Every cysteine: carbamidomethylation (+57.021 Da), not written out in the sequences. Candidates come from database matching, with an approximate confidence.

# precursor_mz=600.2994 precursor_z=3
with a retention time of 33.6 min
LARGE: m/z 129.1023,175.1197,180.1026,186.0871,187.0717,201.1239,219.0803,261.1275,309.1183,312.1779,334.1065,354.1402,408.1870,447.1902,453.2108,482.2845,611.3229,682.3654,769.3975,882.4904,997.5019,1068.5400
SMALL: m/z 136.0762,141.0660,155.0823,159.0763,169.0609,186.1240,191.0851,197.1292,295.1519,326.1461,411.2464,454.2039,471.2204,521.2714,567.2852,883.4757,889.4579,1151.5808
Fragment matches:
a2 159.08
b2-H2O 169.06
y1 175.12
int AN 186.09
b2 187.07
int M[+15.9949]A-CO 191.09
int IS 201.12
int M[+15.9949]A 219.08
int LM[+15.9949] 261.13
y2-NH3 295.15
y2 312.18
int M[+15.9949]AD 334.11
b4-H2O 354.14
y3 411.25
int LM[+15.9949]AD 447.19
b5-H2O 453.21
b5 471.22
y4 482.28
b6-NH3 567.29
y5 611.32
y6 682.37
y7 769.40
y8 882.49
y9 997.50
y10 1068.54
y11-CH4SO 1151.58
Peptide matches:
  EGANVLM[+15.9949]ADISAEAVHR [confident]
Modifications: oxidation on M7 | Molecular formula: C74H123N23O27S | Intensity explained: 75% | Bonds covered: 12 of 16 | Protein: Uncharacterized protein (SMACR_05988, A0A8S8ZXA1) | Protein positions: 30-46 | Taxon: Sordaria macrospora | Precursor neutral mass: 1797.876 Da

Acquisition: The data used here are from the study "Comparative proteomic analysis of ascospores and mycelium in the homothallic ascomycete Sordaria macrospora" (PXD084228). Material from Sordaria macrospora was analysed. Mycelium (liquid SWG, 4 days) or ascospores (solid SWG, 9-12 days) ground in liquid nitrogen, lysed; 12% SDS-PAGE lanes cut into 6 slices, in-gel digestion, C18 STAGE tips; nanoLC C18 on Q Exactive HF, data-dependent top-10 HCD. Recorded for this sample: genotype: wild type; medium: SWG medium. Protein cleavage by trypsin. Precursors were fragmented using HCD; instrument: Q Exactive HF.